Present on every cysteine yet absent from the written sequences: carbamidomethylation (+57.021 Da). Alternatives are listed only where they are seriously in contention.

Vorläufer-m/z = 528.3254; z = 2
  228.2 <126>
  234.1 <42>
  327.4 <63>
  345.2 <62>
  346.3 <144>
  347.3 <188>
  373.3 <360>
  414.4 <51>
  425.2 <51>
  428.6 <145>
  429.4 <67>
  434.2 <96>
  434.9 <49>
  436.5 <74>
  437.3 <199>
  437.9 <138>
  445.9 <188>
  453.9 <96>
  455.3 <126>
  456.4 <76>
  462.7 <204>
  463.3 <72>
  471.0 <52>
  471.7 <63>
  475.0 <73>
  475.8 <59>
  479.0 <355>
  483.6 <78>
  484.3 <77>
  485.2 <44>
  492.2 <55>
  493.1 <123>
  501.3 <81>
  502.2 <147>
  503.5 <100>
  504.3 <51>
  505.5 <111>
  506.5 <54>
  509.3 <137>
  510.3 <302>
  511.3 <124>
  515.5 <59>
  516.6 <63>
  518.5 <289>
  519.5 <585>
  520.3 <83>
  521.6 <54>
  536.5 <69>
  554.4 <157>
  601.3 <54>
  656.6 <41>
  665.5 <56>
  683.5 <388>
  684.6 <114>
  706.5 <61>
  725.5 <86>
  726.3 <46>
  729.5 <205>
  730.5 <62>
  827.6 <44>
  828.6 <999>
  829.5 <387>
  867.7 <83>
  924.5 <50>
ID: VKVKVEPSGI
How sure: almost certain, 99%
Runners-up: none in contention
Modifications: none; Formula: C48H86N12O14; Precursor mass error: -2.3 ppm; Share of listed intensity explained: 53%; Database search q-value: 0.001; Source protein: Netrin-G2 (NTNG2, Q96CW9); Protein's organism: Homo sapiens; Residues the ladder does not order: P7-S8
Fragment assignments:
b2: 228.2
b3: 327.4
y4: 373.3
b4-H2O: 437.3
b4: 455.3
y9^2: 479.0
y5-H2O: 484.3
y5: 502.2
prec-H2O^2: 519.5
b5-H2O: 536.5
b5: 554.4
y6: 601.3
b6-H2O: 665.5
b6: 683.5
b6 M+1: 684.6
y7: 729.5
y7 M+1: 730.5
y8: 828.6
y8 M+1: 829.5
b8: 867.7
b9: 924.5

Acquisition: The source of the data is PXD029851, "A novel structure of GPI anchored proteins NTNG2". The sample analysed here came from Homo sapiens. The study examines which ethanolamine-phosphate on the GPI glycan (on the second or third mannose) bridges the GPI-anchored protein NTNG2. HA-tagged NTNG2 expressed in Expi293F cells was released by PI-PLC, purified, and its C-terminal GPI-linked peptide was characterised by LC-MS/MS. A single run is deposited. HA-NTNG2 expressed in Expi293F cells, released by PI-PLC, affinity-purified, SDS-PAGE, in-gel chymotrypsin digestion; nano reversed-phase C18 LC-MS/MS on LTQ Orbitrap Velos. Conditions of this sample: strain: Expi293F; material: purified protein from PI-PLC-released cell supernatant; genotype: transient expression of HA-NTNG2; extract: HA affinity purification, in-gel chymotrypsin digest. Protease: chymotrypsin. Run on LTQ Orbitrap Velos. Fragment tolerance: 0.5 m/z.